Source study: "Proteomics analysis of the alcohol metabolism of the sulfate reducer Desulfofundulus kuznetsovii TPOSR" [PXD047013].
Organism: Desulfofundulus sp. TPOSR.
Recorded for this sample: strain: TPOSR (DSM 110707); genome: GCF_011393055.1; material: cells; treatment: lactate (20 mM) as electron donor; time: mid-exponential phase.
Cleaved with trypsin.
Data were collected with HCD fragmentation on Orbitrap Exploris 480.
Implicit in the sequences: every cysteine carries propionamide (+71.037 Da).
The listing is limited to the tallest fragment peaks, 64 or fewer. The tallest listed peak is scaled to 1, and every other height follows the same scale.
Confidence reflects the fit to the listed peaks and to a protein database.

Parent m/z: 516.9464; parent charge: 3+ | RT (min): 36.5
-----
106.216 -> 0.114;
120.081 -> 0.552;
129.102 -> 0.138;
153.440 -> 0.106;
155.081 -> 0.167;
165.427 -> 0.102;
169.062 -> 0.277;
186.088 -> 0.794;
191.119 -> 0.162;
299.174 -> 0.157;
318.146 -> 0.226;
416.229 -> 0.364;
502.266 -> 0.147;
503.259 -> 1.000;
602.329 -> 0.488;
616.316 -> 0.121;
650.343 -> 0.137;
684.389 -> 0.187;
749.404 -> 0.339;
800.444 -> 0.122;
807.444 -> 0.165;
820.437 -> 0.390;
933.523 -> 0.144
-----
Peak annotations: y4 416.229; y5 +S 503.259; y6 +V 602.329; y7 +F 749.404; y8 +A 820.437; y9 +L 933.523; b2 +GQ 186.088; b3 +I 299.174; b6 +PGY 616.316; b8 +LA 800.444; b2-NH3 169.062; int. PG 155.081; int. PGY 318.146; int. PGYLA 502.266; F immonium 120.081
Peptide call: GQIPGYLAFVSGPSR
Certainty: very strong, 99%
Share of listed intensity explained: 83%
Neutral mass: 1547.817 Da